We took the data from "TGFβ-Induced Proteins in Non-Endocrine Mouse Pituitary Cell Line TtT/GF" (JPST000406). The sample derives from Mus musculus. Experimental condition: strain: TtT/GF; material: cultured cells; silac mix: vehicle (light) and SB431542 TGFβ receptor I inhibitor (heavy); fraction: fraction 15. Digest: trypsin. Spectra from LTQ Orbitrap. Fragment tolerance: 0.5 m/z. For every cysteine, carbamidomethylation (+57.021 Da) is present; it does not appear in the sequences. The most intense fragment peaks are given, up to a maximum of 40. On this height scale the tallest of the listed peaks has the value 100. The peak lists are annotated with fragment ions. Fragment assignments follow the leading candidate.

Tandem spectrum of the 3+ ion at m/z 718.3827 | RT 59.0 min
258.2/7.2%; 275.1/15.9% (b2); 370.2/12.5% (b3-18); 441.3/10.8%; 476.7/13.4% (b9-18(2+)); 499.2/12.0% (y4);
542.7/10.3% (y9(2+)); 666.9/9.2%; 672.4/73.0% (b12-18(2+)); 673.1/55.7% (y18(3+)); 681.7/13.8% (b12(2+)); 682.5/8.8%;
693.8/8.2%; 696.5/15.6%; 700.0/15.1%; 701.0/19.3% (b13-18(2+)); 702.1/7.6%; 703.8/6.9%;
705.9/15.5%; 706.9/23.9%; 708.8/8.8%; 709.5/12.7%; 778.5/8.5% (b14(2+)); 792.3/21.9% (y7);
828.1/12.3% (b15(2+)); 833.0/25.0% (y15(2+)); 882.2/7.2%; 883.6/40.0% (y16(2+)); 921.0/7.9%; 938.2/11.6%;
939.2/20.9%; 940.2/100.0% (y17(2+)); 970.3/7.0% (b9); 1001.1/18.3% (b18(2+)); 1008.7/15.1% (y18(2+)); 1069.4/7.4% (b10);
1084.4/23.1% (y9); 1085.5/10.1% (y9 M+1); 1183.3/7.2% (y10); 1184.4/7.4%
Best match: HHITPLLSAVYEGHVSCVK(+6.02) [0.99]
PTMs: a heavy SILAC label on K19
Chemical formula: C90[13C]6H151N27O27S
Share of listed intensity explained: 72%
Bonds covered: 10 of 18
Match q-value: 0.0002
Protein: Myotrophin (Mtpn, P62774)
Location: 67-85
Taxon: Mus musculus
Observed mass: 2152.126 Da